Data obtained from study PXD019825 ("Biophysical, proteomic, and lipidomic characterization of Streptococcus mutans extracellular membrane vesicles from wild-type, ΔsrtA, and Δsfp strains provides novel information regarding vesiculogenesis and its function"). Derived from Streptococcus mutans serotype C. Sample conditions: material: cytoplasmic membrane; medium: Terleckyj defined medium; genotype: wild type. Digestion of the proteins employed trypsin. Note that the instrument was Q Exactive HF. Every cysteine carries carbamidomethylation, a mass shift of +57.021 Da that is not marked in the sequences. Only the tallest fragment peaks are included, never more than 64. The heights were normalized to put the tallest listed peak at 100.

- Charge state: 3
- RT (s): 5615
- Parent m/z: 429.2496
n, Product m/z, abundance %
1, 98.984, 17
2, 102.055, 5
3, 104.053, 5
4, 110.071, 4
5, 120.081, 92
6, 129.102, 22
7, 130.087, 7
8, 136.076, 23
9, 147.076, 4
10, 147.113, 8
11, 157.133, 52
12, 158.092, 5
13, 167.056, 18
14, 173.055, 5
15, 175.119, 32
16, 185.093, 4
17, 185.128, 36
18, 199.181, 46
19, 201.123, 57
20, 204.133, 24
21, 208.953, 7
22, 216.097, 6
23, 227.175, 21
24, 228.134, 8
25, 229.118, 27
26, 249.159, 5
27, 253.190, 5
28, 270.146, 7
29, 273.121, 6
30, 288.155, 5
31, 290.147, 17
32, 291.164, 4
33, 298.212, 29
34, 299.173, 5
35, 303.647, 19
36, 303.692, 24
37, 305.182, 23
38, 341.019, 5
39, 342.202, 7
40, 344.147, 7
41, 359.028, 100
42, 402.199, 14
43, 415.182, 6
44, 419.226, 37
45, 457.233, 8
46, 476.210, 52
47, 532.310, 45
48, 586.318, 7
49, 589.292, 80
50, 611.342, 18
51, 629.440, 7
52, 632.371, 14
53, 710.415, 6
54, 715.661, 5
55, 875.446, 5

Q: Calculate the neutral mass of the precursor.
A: 1284.727 Da = 3 × (m/z − 1.00728).

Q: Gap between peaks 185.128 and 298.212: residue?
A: The gap comes to 113.084. The residue that fits is leucine or isoleucine (L/I), residue mass 113.084.

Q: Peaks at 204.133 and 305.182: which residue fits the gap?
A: Measured gap 101.049 versus residue mass 101.048: a match to threonine (T).

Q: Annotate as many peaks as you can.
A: {"y1+ +K": 147.113, "y2+ +G": 204.133, "y3+ +T": 305.182, "y4+ +N": 419.226, "y5+ +L": 532.310, "y8+ +DDI": 875.446, "b2+ +AI": 185.128, "b3+ +L": 298.212, "y1-H2O+": 129.102, "y1-NH3+": 130.087, "y3-NH3+": 288.155, "y4-NH3+": 402.199, "a2+": 157.133, "NTG internal": 273.121, "LID internal": 342.202, "IDD internal": 344.147, "LIDD internal": 457.233}

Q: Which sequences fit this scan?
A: {"AILIDDILNTGK": 0.99}

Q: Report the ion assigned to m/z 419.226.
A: The signal at m/z 419.226 is annotated y4+: the last 4 residues (NTGK), charge 1+.

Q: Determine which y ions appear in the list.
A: y1, y2, y3, y4, y5 and y8.